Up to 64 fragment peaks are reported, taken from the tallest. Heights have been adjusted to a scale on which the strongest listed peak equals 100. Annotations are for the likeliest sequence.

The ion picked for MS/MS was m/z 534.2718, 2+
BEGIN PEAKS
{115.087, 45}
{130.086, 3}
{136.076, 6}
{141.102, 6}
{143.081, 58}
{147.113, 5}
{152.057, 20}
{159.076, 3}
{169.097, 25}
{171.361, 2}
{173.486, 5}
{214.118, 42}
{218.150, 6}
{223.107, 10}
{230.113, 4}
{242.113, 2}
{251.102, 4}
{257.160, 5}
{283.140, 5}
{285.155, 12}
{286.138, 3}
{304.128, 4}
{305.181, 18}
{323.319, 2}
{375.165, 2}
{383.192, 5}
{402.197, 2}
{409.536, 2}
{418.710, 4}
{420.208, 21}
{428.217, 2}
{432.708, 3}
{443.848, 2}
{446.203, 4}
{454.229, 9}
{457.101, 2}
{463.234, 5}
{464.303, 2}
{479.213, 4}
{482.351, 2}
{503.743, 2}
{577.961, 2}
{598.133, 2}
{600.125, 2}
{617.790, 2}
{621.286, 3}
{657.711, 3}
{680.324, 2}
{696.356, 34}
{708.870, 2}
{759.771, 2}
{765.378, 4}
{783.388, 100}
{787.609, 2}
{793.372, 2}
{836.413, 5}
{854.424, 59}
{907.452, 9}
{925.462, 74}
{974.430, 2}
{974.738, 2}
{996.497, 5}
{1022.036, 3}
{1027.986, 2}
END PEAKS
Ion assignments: 147.113 y1 +K, 218.150 y2 +A, 305.181 y3 +S, 420.208 y4 +D, 696.356 y6 +YL, 783.388 y7 +S, 854.424 y8 +A, 925.462 y9 +A, 463.234 y9 2+, 996.497 y10 +A, 143.081 b2 +AA, 214.118 b3 +A, 285.155 b4 +A, 130.086 y1-NH3, 402.197 y4-H2O, 765.378 y7-H2O, 383.192 y7-H2O 2+, 836.413 y8-H2O, 418.710 y8-H2O 2+, 907.452 y9-H2O, 454.229 y9-H2O 2+, 115.087 a2, 257.160 a4, 159.076 internal AS, 223.107 internal SY-CO, 230.113 internal AAS, 251.102 internal SY, 479.213 internal SYLD, 136.076 imm. Y
Top candidate: AAAASYLDSAK
Reliability: 0.99
Chemical formula: C46H74N12O17
Calculated monoisotopic mass: 1066.5295 Da
Bonds covered: 9 of 10
Species: Chlamydomonas reinhardtii
Observed mass: 1066.529 Da

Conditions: The biological source of the sample is Chlamydomonas reinhardtii. Conditions of this sample: material: soluble secretome of mating gametes; extract: SDS-PAGE gel slice, tryptic digest. The proteins were cleaved with trypsin. Spectrometer: Orbitrap Fusion.